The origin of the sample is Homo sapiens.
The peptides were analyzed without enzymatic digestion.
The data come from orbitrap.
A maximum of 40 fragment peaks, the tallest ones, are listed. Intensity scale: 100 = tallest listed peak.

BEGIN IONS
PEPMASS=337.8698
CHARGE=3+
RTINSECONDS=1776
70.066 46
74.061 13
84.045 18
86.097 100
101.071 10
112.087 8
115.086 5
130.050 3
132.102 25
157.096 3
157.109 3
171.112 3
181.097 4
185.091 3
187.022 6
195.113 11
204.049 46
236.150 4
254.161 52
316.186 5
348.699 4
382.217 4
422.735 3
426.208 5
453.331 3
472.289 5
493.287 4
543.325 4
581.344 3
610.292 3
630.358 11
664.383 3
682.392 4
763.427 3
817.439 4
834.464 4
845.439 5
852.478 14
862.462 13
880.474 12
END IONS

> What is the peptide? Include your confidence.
{"RPKAQPTTL": "90%"}

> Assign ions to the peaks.
132.102 [y1+]; 630.358 [y6+]; 254.161 [b2+]; 581.344 [b5+]; 316.186 [y3-H2O+]; 236.150 [b2-H2O+]; 70.066 [imm(P)]; 74.061 [imm(T)]; 84.045 [imm(Q-NH3)]; 86.097 [imm(L/I)]; 101.071 [imm(Q)]; 112.087 [imm(R-NH3)]
Apparently also in the isolation window: RPQSARPSI, charge 3, m/z 337.86; its peaks: 382.217 [b3+]; 472.289 [y4+]; 543.325 [y5+]; 880.474 [b8+]